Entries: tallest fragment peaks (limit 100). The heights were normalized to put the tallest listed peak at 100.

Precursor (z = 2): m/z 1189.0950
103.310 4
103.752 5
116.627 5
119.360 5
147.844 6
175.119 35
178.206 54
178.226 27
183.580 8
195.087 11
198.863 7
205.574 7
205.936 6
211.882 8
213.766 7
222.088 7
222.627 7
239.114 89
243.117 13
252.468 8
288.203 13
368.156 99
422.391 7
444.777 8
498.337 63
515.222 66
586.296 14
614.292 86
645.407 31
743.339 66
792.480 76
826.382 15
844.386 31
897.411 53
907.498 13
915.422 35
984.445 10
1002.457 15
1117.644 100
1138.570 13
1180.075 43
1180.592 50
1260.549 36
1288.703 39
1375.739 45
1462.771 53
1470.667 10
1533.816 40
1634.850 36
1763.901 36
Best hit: THEFVETASSGNPLDFFPILR
Match confidence: 99%
Elemental formula: C109H161N27O33
Precursor mass error: +0.2 ppm
Intensity explained: 86%
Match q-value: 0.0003
Residues the ladder does not order: G11-N12, P13-L14, P18-I19
Fragment matches: 1117.644 [y9]; 368.156 [b3]; 239.114 [b2]; 614.292 [b5]; 792.480 [y6]; 743.339 [b6]; 515.222 [b4]; 498.337 [y4]; 897.411 [b8-18]; 1462.771 [y13]; 1180.592 [p-17^2]; 1375.739 [y12]; 1180.075 [p-18^2]; 1533.816 [y14]; 1288.703 [y11]; 1260.549 [b12]; 1634.850 [y15]; 1763.901 [y16]; 915.422 [b8]; 175.119 [y1]; 645.407 [y5]; 844.386 [b7]; 1002.457 [b9]; 826.382 [b7-18]; 586.296 [a5]; 288.203 [y2]; 1138.570 [y20^2]; 907.498 [y7]; 1470.667 [b14]; 984.445 [b9-18]

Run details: Conditions of this sample: run type: standard; material: synthetic tryptic peptide pool. Recorded with HCD fragmentation (instrument: Orbitrap Fusion ETD). The sample consists of synthetic peptides.